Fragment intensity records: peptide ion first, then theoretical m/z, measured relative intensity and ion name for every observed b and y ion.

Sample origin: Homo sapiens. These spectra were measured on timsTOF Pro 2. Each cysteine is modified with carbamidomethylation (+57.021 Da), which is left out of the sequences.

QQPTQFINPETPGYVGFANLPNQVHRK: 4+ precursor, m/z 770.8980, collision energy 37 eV
-----
- 257.124 (26) b2
- 303.214 (19) y2
- 439.751 (24) y7^2
- 440.273 (19) y3
- 455.225 (10) b4
- 496.293 (31) y8^2
- 539.341 (14) y4
- 553.315 (13) y9^2
- 583.283 (23) b5
- 588.833 (22) y10^2
- 662.368 (16) y11^2
- 690.878 (21) y12^2
- 730.352 (14) b6
- 740.413 (15) y13^2
- 781.443 (14) y6
- 821.944 (17) y14^2
- 843.436 (21) b7
- 850.455 (22) y15^2
- 878.495 (34) y7
- 898.981 (100) y16^2
- 949.505 (15) y17^2
- 957.479 (19) b8
- 1014.026 (16) y18^2
- 1062.553 (16) y19^2
- 1105.623 (22) y9
- 1119.574 (17) y20^2
- 1176.660 (5) y10
- 1183.574 (2) b10
- 1249.651 (14) y22^2
- 1284.622 (9) b11
- 1313.680 (11) y23^2
- 1380.750 (9) y12
- 1438.696 (5) b13
-----

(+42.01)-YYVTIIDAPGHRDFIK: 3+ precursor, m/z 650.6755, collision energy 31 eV
-----
- 369.145 (17) b2
- 468.213 (14) b3
- 485.267 (22) y8^2
- 520.785 (22) y9^2
- 522.292 (48) y4
- 569.261 (19) b4
- 578.299 (38) y10^2
- 634.841 (41) y11^2
- 678.393 (27) y5
- 682.345 (16) b5
- 691.383 (18) y12^2
- 741.907 (100) y13^2
- 791.441 (59) y14^2
- 795.429 (17) b6
- 815.452 (17) y6
- 872.474 (13) y7
- 872.973 (15) y15^2
- 969.526 (13) y8
- 1040.564 (20) y9
- 1155.591 (7) y10
- 1482.806 (14) y13
-----

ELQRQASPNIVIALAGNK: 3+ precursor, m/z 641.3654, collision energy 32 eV
-----
- 243.134 (28) b2
- 251.653 (34) y5^2
- 318.177 (24) y3
- 343.713 (33) y7^2
- 363.698 (31) b6^2
- 371.193 (25) b3
- 389.214 (27) y4
- 393.248 (34) y8^2
- 407.214 (23) b7^2
- 455.741 (24) b8^2
- 502.298 (40) y5
- 512.762 (22) b9^2
- 527.294 (21) b4
- 555.338 (34) y11^2
- 569.304 (56) b10^2
- 573.336 (76) y6
- 598.854 (24) y12^2
- 618.838 (18) b11^2
- 655.352 (26) b5
- 675.380 (39) b12^2
- 686.420 (73) y7
- 698.401 (6) y14^2
- 710.899 (24) b13^2
- 726.389 (26) b6
- 776.452 (33) y15^2
- 785.488 (100) y8
- 813.421 (57) b7
- 840.481 (35) y16^2
- 898.572 (21) y9
- 1012.615 (19) y10
- 1024.517 (19) b9
- 1109.668 (27) y11
- 1137.601 (21) b10
- 1196.700 (14) y12
- 1236.670 (33) b11
- 1267.737 (24) y13
- 1349.754 (3) b12
-----

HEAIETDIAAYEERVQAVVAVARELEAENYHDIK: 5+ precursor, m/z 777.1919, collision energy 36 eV
-----
- 260.197 (28) y2
- 267.109 (19) b2
- 290.640 (19) b5^2
- 338.146 (16) b3
- 375.224 (7) y3
- 395.198 (31) y6^2
- 398.677 (38) b7^2
- 451.230 (74) b4
- 455.219 (53) b8^2
- 490.738 (51) b9^2
- 512.283 (14) y4
- 526.256 (17) b10^2
- 580.273 (32) b5
- 607.788 (14) b11^2
- 675.346 (15) y5
- 681.320 (13) b6
- 789.389 (12) y6
- 794.392 (1) y13^2
- 796.347 (100) b7
- 814.881 (18) b14^2
- 843.926 (28) y14^2
- 879.444 (33) y15^2
- 909.431 (21) b8
- 918.432 (12) y7
- 928.445 (18) b16^2
- 928.979 (25) y16^2
- 963.963 (36) b17^2
- 978.513 (12) y17^2
- 980.468 (23) b9
- 989.469 (13) y8
- 1013.497 (28) b18^2
- 1014.031 (15) y18^2
- 1051.505 (15) b10
- 1078.061 (16) y19^2
- 1098.550 (14) b20^2
- 1547.278 (15) b28^2
-----

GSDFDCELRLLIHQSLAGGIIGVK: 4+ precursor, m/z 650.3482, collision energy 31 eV
-----
- 303.203 (66) y3
- 407.156 (29) b4
- 416.287 (23) y4
- 521.816 (23) y11^2
- 522.183 (61) b5
- 586.392 (48) y6
- 590.346 (100) y12^2
- 597.266 (57) b10^2
- 643.414 (27) y7
- 646.888 (77) y13^2
- 653.808 (63) b11^2
- 703.430 (85) y14^2
- 714.451 (89) y8
- 827.535 (53) y9
- 914.567 (44) y10
- 942.967 (70) b16^2
- 1042.625 (66) y11
- 1092.049 (46) b20^2
- 1177.102 (44) b22^2
- 1179.684 (36) y12
- 1419.694 (29) b12
-----

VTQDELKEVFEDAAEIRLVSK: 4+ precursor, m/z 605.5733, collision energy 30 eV
-----
- 201.123 (11) b2
- 234.145 (28) y2
- 301.703 (19) y5^2
- 329.182 (8) b3
- 333.213 (17) y3
- 358.245 (24) y6^2
- 407.719 (7) b7^2
- 422.766 (22) y7^2
- 444.209 (18) b4
- 446.297 (11) y4
- 458.285 (39) y8^2
- 472.240 (19) b8^2
- 493.803 (43) y9^2
- 521.774 (2) b9^2
- 551.317 (58) y10^2
- 573.251 (28) b5
- 595.309 (3) b10^2
- 602.398 (18) y5
- 615.838 (61) y11^2
- 659.830 (11) b11^2
- 686.336 (16) b6
- 689.372 (100) y12^2
- 715.482 (35) y6
- 717.343 (9) b12^2
- 738.906 (45) y13^2
- 788.380 (9) b14^2
- 803.428 (40) y14^2
- 814.430 (14) b7
- 844.525 (46) y7
- 867.475 (34) y15^2
- 909.444 (5) b16^2
- 915.562 (46) y8
- 924.017 (25) y16^2
- 943.473 (47) b8
- 986.599 (15) y9
- 987.494 (7) b17^2
- 988.539 (24) y17^2
- 1042.542 (15) b9
- 1044.036 (24) b18^2
- 1046.052 (36) y18^2
- 1093.571 (5) b19^2
- 1101.626 (27) y10
- 1110.081 (3) y19^2
- 1189.610 (8) b10
- 1230.669 (7) y11
- 1377.737 (6) y12
- 1476.806 (7) y13
- 1605.848 (1) y14
-----

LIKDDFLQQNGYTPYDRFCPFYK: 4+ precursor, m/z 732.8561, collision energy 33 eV
-----
- 423.242 (33) b7^2
- 457.245 (45) y3
- 487.271 (56) b8^2
- 551.301 (36) b9^2
- 554.297 (29) y4
- 585.324 (44) b5
- 608.322 (33) b10^2
- 636.833 (31) b11^2
- 696.824 (31) y10^2
- 732.393 (100) b6
- 747.348 (70) y11^2
- 828.879 (36) y12^2
- 845.477 (51) b7
- 857.390 (3) y13^2
- 914.412 (59) y14^2
- 973.535 (34) b8
- 978.441 (38) y15^2
- 1017.497 (10) y7
- 1042.470 (37) y16^2
- 1392.641 (13) y10
-----

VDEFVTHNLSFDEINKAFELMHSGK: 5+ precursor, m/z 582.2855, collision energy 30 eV
-----
- 291.166 (95) y3
- 336.679 (93) y6^2
- 344.145 (45) b3
- 428.225 (64) y4
- 559.266 (48) y5
- 574.300 (100) y10^2
- 590.282 (20) b5
- 631.322 (52) y11^2
- 672.350 (66) y6
- 687.864 (93) y12^2
- 752.385 (59) y13^2
- 767.346 (85) b13^2
- 801.392 (7) y7
- 809.898 (41) y14^2
- 828.389 (56) b7
- 883.433 (15) y15^2
- 926.949 (79) y16^2
- 948.461 (68) y8
- 1019.498 (66) y9
- 1040.512 (37) y18^2
- 1352.639 (34) b23^2
- 1404.643 (39) b12
-----

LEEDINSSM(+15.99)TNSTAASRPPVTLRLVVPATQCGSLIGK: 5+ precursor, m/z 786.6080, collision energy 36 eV
-----
- 243.134 (16) b2
- 317.218 (34) y3
- 367.697 (100) y7^2
- 372.177 (61) b3
- 430.302 (25) y4
- 431.726 (23) y8^2
- 487.203 (36) b4
- 517.334 (22) y5
- 574.356 (51) y6
- 600.288 (36) b5
- 734.387 (37) y7
- 801.362 (24) b7
- 862.445 (31) y8
- 1131.583 (32) y11
-----